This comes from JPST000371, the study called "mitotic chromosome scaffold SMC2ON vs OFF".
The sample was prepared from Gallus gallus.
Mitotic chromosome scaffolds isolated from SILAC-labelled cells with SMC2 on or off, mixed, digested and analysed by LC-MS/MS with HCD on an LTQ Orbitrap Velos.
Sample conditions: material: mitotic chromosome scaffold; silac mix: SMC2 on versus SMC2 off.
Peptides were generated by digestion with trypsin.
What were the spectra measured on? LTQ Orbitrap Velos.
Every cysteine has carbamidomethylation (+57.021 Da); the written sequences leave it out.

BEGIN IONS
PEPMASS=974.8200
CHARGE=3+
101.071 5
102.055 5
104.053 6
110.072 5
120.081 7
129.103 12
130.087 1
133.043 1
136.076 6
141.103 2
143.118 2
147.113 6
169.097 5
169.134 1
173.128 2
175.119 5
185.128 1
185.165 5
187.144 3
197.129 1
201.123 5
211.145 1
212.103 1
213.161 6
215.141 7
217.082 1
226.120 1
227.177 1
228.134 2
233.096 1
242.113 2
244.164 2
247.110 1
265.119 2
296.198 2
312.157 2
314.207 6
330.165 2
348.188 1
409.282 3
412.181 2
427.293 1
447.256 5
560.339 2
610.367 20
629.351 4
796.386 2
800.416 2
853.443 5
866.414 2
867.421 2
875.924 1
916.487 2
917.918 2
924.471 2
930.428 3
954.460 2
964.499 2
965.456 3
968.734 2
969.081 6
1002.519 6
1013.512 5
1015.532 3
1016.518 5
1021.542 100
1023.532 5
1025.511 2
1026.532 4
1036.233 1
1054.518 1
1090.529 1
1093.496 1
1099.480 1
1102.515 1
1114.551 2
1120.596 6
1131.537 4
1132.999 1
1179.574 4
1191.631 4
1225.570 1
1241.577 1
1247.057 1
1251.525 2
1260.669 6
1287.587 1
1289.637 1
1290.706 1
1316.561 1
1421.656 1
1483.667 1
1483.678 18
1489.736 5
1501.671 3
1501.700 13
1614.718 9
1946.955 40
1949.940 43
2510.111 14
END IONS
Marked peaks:
y6: 610.367
y9 +GAD: 853.443
y10 +A: 924.471
y11 +P: 1021.542
y12 +V: 1120.596
y13 +A: 1191.631
y14 +V: 1290.706
b2 +IV: 213.161
b3 +T: 314.207
b4 +I: 427.293
b6 +SD: 629.351
b10: 1025.511
b15: 1501.700
y23-NH3^2: 1090.529
b3-H2O: 296.198
b4-H2O: 409.282
b12-NH3: 1225.570
b15-H2O: 1483.678
b16-H2O: 1614.718
a2: 185.165
int. PA-CO: 141.103
int. PA: 169.097
int. VP-CO: 169.134
int. VT-CO: 173.128
int. TI-CO: 187.144
int. VP: 197.129
int. VT: 201.123
int. PN: 212.103
int. TI: 215.141
int. PAG: 226.120
int. TM: 233.096
int. PAGAD: 412.181
imm M: 104.053
imm C(cam): 133.043
Proposed sequence: IVTISDPNNAGCSATMVAVPAGADPSTVAK(+8.01)
Certainty: 90%
Formula: C116[13C]6H204N32[15N]2O44S2
Monoisotopic mass: 2921.4354 Da
Mass error: +0.9 ppm
Explained intensity: 48%
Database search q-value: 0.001
Protein match: AT-rich interaction domain 2 (ARID2, A0A8V0YTV6)
Residues whose order the peaks leave open: I1-V2, S5-D6, P7-A10, G11-T15, G22-D24, P25-K30